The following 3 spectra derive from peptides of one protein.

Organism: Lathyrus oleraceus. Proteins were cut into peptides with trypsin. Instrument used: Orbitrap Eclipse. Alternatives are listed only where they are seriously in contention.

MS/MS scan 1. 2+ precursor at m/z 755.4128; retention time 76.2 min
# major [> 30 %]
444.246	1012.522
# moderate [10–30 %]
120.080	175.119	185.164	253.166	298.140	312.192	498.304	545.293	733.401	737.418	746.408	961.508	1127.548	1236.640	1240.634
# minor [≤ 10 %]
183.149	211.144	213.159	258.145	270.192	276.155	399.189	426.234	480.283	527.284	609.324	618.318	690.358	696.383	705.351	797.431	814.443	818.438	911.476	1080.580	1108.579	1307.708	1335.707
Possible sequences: {"LRIDTNTFFQVR": 0.99}
What each peak is: y8+ at 1012.522, b4+ at 498.304, y1+ at 175.119, b2-NH3+ at 253.166, y10+ at 1240.634, y9+ at 1127.548, precursor-H2O++ at 746.408, b8+ at 961.508, b10+ at 1236.640, imm(F) at 120.080, b9+ at 1108.579, y7+ at 911.476, y11-NH3++ at 690.358, b2+ at 270.192, y6+ at 797.431, a11+ at 1307.708, b11+ at 1335.707, b7+ at 814.443, y5+ at 696.383, a9+ at 1080.580

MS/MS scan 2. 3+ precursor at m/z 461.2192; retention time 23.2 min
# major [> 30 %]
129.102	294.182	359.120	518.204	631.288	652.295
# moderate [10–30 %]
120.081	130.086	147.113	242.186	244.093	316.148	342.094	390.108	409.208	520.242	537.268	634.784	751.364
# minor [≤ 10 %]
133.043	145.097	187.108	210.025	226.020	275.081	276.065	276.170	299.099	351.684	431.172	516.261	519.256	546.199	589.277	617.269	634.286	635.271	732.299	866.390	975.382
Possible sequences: {"IKGGC(cam)DVDQDFK": 0.99}
What each peak is: y5+ at 652.295, b6+ at 631.288, y1-H2O+ at 129.102, y2+ at 294.182, int(DQD) at 359.120, y4-NH3+ at 520.242, y4+ at 537.268, y1+ at 147.113, y3+ at 409.208, int(GGC(cam)D) at 390.108, int(DQ) at 244.093, y6+ at 751.364, imm(F) at 120.081, y11++ at 634.784, b6++ at 316.148, b2+ at 242.186, y1-NH3+ at 130.086, y4-H2O+ at 519.256, y5-NH3+ at 635.271, int(GGC(cam)) at 275.081, y7+ at 866.390, y5-H2O+ at 634.286, int(C(cam)D) at 276.065, y2-H2O+ at 276.170, imm(C(cam)) at 133.043, b5+ at 516.261

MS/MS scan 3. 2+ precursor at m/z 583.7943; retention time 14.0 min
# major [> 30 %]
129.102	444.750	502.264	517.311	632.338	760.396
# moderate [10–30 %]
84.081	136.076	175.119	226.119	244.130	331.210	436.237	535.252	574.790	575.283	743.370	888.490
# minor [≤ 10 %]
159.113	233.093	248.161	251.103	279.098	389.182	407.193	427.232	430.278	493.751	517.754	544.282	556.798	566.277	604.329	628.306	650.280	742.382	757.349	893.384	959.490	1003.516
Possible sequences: {"YDKQDSVGVR": 0.99}
What each peak is: y7+ at 760.396, y6+ at 632.338, y8++ at 444.750, y5+ at 517.311, y9++ at 502.264, precursor-H2O++ at 574.790, imm(Y) at 136.076, y8+ at 888.490, y1+ at 175.119, y7-NH3+ at 743.370, precursor-NH3++ at 575.283, y3+ at 331.210, int(DK) at 244.130, b4+ at 535.252, imm(K-NH3) at 84.081, y8-NH3++ at 436.237, y9+ at 1003.516, a2+ at 251.103, y7-H2O+ at 742.382, y9-NH3++ at 493.751, y4+ at 430.278, b2+ at 279.098, b5+ at 650.280, b3+ at 407.193, b3-H2O+ at 389.182

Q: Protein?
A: Outer envelope pore protein 21, chloroplastic (OEP21, Q9SM57, Pisum sativum).

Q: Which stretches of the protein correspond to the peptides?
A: LRIDTNTFFQVR (22-33), YDKQDSVGVR (67-76), IKGGCDVDQDFK (105-116).

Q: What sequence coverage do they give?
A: Residue count: 34 covered of 177 total (19%).